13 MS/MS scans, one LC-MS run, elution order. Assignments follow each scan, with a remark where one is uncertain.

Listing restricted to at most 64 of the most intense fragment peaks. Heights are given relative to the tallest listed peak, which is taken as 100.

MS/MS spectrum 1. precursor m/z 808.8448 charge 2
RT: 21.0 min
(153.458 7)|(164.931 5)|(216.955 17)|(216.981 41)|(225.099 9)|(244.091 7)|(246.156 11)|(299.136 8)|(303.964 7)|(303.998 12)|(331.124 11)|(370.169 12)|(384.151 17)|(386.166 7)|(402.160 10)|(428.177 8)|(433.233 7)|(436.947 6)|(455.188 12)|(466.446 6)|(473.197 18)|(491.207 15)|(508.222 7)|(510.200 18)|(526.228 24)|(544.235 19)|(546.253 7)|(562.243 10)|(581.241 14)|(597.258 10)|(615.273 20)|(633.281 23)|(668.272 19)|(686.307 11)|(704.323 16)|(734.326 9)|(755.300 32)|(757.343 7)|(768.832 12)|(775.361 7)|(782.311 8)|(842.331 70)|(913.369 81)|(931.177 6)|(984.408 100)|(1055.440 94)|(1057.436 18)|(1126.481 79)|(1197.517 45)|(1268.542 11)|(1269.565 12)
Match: none found
Measured neutral mass: 1615.675 Da

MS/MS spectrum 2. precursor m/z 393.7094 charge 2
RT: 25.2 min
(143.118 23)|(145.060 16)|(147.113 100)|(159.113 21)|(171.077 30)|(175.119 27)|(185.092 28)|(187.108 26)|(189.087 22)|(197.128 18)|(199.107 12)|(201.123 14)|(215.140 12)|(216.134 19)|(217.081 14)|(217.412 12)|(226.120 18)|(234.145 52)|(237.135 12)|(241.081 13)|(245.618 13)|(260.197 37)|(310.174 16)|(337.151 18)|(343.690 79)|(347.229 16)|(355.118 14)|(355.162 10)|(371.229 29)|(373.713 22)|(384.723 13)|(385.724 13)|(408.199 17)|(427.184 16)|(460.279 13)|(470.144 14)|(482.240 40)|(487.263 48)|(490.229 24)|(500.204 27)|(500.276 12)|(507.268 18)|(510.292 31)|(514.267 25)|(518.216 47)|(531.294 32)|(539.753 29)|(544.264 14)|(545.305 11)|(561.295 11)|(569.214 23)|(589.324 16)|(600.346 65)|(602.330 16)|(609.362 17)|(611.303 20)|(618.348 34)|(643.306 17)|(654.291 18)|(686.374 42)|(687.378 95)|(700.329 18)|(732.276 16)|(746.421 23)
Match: (+42.01)-AAAGAVER [long shot]
Measured neutral mass: 785.404 Da
Explained peaks: y1 at 175.119 | y5 at 531.294 | y6 at 602.330 | b2 at 185.092 | y5-17 at 514.267

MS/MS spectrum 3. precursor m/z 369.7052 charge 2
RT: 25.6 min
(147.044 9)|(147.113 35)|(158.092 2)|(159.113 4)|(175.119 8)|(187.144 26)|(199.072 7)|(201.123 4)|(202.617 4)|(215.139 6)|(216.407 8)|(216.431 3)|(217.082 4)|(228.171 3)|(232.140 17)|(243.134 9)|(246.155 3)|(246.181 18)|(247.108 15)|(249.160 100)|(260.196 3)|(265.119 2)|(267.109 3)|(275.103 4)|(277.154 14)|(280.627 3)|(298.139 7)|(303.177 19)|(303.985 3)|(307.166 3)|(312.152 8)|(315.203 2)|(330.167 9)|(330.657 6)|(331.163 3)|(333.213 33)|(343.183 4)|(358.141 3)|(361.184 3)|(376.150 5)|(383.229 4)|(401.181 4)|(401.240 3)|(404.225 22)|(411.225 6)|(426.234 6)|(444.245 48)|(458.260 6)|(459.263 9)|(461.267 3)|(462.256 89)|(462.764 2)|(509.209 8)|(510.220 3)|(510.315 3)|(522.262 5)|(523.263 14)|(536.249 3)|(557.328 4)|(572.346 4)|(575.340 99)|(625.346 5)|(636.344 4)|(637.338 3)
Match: no reliable match
Measured neutral mass: 737.396 Da

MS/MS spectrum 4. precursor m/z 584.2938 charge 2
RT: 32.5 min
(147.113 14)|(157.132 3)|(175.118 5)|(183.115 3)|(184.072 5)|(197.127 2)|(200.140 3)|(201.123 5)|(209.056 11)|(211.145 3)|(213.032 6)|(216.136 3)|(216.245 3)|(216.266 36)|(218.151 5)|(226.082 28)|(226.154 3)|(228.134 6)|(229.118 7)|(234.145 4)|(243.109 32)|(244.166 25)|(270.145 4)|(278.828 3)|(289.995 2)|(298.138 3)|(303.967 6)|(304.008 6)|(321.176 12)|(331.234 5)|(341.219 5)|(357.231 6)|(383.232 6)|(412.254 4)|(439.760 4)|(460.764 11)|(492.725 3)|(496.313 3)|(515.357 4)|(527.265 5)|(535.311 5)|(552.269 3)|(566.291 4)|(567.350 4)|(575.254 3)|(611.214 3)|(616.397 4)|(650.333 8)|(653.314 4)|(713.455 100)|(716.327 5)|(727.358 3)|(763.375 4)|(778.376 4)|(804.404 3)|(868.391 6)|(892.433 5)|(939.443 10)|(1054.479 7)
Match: none found
Measured neutral mass: 1166.573 Da

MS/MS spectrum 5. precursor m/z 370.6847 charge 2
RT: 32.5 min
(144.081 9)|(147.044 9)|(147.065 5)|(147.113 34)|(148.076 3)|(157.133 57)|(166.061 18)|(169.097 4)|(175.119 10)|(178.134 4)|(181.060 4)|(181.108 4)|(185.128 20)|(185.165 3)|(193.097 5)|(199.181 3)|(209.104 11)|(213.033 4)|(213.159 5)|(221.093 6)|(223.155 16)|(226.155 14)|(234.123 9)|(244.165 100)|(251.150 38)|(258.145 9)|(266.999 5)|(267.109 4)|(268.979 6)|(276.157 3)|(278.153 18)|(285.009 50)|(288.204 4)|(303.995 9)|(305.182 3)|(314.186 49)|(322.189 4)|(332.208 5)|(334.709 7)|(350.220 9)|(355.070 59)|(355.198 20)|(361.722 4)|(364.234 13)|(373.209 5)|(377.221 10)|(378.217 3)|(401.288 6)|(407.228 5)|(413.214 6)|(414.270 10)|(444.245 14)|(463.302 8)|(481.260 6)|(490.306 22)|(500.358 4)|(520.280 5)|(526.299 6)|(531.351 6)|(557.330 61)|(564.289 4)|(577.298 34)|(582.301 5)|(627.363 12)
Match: no peptide assigned
Measured neutral mass: 739.355 Da

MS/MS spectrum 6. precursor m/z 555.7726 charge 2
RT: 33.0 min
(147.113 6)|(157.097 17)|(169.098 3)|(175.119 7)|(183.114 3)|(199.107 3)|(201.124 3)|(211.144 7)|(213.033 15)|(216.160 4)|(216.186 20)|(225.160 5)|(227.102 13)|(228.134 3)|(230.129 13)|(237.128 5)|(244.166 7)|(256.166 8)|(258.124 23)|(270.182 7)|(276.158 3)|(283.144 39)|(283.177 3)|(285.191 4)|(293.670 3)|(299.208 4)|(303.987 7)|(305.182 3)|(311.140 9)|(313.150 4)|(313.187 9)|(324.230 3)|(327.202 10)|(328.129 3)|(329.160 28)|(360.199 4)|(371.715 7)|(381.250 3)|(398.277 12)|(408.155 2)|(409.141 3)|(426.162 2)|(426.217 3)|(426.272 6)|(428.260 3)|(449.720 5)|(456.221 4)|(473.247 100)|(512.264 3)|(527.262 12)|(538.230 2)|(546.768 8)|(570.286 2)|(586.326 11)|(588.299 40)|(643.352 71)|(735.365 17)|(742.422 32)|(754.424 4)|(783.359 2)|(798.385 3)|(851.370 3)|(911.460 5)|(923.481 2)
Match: unassigned
Measured neutral mass: 1109.531 Da

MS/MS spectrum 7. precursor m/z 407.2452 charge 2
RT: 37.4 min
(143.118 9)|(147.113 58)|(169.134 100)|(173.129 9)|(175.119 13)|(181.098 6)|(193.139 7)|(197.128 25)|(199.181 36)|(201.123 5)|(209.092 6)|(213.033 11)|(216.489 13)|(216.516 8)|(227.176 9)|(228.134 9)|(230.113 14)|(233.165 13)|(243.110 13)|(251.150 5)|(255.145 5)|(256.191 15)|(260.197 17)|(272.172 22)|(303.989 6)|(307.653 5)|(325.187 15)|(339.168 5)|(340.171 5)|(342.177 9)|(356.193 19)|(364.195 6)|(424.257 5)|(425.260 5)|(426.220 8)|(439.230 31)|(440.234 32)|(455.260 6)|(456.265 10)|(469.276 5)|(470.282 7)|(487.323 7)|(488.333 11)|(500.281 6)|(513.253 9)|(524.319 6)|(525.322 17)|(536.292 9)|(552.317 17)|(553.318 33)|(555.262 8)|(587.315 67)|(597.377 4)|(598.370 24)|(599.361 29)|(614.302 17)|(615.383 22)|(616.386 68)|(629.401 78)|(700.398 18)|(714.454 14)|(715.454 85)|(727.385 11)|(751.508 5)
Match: ILSVEPR [toss-up] / LLDSLPR [long shot]
The evidence is split between these peptides.
Measured neutral mass: 812.476 Da
Explained peaks (best match): y1 at 175.119 | y2 at 272.172 | y4 at 500.281 | y5 at 587.315 | y6 at 700.398 | b2 at 227.176 | y2-17 at 255.145 | a2 at 199.181

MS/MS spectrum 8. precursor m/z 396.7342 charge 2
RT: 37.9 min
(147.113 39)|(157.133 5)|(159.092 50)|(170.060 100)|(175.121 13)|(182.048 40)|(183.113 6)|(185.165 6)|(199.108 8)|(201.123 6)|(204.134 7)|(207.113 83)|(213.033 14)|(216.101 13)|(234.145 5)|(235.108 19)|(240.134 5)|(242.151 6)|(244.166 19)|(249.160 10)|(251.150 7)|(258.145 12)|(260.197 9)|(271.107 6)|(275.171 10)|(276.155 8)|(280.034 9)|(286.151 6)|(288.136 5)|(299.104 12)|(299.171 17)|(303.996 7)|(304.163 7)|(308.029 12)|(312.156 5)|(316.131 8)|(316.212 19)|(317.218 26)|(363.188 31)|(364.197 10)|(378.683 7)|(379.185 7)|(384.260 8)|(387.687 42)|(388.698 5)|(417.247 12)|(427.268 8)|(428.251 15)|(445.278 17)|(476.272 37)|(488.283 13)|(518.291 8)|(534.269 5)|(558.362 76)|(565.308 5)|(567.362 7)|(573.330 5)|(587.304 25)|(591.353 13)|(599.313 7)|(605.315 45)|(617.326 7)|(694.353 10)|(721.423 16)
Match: AYIQGLK [very likely]
Calculated monoisotopic mass: 791.4541 Da
Protein match: All-trans-retinol 13,14-reductase (RETSAT, E1BDK9)
Measured neutral mass: 791.454 Da
Order not shown by the fragments: none
Explained peaks: y1 at 147.113 | y2 at 260.197 | y3 at 317.218 | y4 at 445.278 | y5 at 558.362 | y6 at 721.423 | b2 at 235.108 | y4-18 at 427.268 | y4-17 at 428.251 | a2 at 207.113 | IQG internal at 299.171

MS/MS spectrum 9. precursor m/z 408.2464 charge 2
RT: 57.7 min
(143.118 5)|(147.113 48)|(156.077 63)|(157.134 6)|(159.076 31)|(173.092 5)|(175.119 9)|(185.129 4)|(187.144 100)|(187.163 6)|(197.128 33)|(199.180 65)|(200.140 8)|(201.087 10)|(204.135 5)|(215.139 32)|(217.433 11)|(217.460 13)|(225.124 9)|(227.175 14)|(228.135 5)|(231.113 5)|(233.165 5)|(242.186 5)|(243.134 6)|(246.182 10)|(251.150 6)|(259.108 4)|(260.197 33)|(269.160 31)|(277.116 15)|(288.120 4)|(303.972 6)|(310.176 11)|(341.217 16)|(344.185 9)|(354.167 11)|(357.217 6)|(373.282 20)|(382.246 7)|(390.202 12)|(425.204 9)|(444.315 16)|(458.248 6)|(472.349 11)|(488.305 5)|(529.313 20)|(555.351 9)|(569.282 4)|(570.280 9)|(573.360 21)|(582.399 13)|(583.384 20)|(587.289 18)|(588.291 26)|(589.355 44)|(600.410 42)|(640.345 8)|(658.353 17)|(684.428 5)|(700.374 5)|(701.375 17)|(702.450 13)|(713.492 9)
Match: ELEALLK [very likely]
Calculated monoisotopic mass: 814.4800 Da
Measured neutral mass: 814.478 Da
Order not shown by the fragments: E1-L2
Explained peaks: y1 at 147.113 | y2 at 260.197 | y3 at 373.282 | y4 at 444.315 | y5 at 573.360 | b2 at 243.134 | y2-18 at 242.186 | y5-18 at 555.351 | b2-18 at 225.124 | b3-18 at 354.167 | b4-18 at 425.204 | a2 at 215.139 | a3 at 344.185

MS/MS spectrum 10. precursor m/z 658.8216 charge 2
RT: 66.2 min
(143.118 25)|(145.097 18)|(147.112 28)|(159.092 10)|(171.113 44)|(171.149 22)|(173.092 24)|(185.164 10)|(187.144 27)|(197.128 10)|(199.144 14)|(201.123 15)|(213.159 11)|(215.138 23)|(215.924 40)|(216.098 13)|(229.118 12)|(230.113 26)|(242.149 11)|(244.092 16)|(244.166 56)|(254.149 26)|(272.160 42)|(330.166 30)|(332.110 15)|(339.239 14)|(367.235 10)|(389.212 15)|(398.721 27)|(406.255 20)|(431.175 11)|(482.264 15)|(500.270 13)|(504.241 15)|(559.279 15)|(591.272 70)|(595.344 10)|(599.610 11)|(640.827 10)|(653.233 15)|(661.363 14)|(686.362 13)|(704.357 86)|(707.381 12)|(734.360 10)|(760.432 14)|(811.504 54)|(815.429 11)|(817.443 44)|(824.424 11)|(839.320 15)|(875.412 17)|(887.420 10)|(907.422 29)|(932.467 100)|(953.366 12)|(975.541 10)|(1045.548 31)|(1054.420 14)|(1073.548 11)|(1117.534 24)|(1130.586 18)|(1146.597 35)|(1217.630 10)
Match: unidentified
Measured neutral mass: 1315.629 Da
Several fragments fit a peptide of similar m/z: VATLDILSDNQK (2+), giving y1 at 147.112 | b2 at 171.113 | b3 at 272.160 | y3 at 389.212 | b5 at 500.270 | y4 at 504.241 | y5 at 591.272 | y6 at 704.357 | y7 at 817.443 | y8 at 932.467 | y9 at 1045.548 | y10 at 1146.597 | y11 at 1217.630

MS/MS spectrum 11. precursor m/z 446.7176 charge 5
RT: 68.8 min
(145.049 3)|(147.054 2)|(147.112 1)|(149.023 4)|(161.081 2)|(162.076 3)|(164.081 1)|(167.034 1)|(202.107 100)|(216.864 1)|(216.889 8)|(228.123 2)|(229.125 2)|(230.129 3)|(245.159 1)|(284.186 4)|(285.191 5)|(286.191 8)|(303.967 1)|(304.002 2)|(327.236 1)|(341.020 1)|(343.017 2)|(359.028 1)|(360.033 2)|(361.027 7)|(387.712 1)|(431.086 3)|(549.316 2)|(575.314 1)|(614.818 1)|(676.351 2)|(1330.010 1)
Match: no peptide assigned
Measured neutral mass: 2228.552 Da

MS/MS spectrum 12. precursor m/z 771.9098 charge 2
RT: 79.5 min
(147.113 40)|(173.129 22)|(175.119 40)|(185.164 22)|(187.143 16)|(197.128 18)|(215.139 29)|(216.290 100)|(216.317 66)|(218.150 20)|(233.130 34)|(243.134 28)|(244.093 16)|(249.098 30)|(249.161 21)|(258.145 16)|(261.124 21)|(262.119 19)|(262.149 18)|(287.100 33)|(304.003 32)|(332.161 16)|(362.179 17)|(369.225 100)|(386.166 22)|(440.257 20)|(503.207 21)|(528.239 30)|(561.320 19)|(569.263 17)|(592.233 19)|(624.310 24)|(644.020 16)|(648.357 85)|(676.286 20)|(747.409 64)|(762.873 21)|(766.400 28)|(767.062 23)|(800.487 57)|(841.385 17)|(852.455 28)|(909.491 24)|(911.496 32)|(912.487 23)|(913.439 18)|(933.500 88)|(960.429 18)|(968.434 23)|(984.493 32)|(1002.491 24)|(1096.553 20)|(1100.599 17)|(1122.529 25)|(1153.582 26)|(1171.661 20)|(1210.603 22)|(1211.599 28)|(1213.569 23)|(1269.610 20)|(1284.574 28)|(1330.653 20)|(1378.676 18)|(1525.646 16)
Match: IEEFLEQTLAPPR [toss-up]
Measured neutral mass: 1541.805 Da
Explained peaks: y1 at 175.119 | y3 at 369.225 | y4 at 440.257 | y8 at 911.496 | y10 at 1171.661 | b2 at 243.134 | a2 at 215.139

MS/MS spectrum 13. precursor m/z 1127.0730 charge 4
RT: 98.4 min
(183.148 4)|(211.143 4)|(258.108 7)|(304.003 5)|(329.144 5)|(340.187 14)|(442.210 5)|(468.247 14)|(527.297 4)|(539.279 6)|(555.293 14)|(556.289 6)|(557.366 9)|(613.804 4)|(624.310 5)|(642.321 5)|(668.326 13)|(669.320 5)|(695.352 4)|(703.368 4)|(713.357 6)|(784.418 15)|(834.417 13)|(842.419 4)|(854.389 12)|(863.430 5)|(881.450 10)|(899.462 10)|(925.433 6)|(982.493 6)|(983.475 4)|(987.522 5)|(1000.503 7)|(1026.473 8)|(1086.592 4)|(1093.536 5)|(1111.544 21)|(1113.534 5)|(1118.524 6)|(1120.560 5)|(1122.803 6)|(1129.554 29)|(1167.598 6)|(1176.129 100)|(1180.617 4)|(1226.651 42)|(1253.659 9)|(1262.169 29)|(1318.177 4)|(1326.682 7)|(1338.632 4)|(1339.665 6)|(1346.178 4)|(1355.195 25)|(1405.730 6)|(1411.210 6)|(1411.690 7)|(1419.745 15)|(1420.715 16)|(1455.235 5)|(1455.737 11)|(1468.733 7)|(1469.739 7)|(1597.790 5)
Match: no peptide assigned
Measured neutral mass: 4504.263 Da

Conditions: Sample from Bos taurus. Experimental condition: material: testes parenchyma. The enzyme used for digestion was trypsin. Note that the data were acquired on Q Exactive with HCD fragmentation.